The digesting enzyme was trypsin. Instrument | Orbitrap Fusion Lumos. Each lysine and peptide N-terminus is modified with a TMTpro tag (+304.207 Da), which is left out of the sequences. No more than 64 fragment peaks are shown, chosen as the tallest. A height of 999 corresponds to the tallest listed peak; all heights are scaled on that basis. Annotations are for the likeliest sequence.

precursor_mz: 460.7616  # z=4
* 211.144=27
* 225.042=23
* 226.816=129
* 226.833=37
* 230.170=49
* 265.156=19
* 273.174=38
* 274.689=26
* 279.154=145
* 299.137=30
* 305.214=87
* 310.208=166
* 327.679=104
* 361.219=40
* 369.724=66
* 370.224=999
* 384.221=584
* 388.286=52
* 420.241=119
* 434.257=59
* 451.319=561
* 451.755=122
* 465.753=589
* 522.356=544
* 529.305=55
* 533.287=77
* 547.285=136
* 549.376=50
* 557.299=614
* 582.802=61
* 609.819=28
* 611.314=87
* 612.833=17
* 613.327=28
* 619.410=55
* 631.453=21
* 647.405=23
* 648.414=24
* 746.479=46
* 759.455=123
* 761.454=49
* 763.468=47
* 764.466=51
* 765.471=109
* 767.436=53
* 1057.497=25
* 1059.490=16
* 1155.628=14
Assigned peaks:
* 451.319 = y1
* 522.356 = y2
* 619.410 = y3
* 310.208 = y3^2
* 420.241 = b1
* 557.299 = b2
* 279.154 = b2^2
* 327.679 = b3^2
* 767.436 = b4
* 384.221 = b4^2
* 465.753 = b5^2
* 547.285 = b6^2
* 582.802 = b7^2
* 611.314 = b8^2
* 529.305 = a2
* 211.144 = internal PI
* 305.214 = whole tag
Match: DHPIYYAGPAK
Confidence: confident
Share of listed intensity explained: 62%; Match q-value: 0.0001